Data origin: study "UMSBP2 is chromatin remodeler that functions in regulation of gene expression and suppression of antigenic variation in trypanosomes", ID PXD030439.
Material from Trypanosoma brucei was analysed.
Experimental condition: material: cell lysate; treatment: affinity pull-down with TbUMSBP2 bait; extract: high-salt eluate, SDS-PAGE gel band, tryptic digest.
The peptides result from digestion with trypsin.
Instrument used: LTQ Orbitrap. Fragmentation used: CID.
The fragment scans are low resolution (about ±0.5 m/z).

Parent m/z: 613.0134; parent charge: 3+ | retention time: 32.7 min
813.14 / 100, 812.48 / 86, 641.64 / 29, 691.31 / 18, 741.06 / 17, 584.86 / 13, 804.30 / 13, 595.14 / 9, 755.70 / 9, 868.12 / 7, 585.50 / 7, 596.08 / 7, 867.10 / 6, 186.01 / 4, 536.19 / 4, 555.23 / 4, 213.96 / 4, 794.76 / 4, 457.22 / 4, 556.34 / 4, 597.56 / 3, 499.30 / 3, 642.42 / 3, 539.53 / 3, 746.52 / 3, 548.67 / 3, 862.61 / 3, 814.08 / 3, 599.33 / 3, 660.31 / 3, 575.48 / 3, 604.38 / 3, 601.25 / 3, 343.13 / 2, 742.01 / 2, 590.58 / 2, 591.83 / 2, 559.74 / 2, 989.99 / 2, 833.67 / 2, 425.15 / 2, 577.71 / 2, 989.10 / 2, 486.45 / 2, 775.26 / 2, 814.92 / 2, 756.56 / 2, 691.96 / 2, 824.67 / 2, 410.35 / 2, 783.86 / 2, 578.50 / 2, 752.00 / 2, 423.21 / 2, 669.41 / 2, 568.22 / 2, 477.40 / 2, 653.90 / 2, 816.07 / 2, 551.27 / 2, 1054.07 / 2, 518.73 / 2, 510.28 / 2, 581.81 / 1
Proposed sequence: NVNEVIGPALIGRDELK [fairly confident]
PTMs: none
Precursor mass error: +4.3 ppm
Backbone bonds with an ion: 6 of 16
Protein match: phosphopyruvate hydratase (Tb10.70.4740, Q38BV6)
Location: 68-84
Labelled peaks:
- y(5)+, 660.31
- y(11)++, 584.86
- y(12)++, 641.64
- y(13)++, 691.31
- y(14)++, 755.70
- y(15)++, 812.48
- b(4)+, 457.22
- y(15)-NH3++, 804.30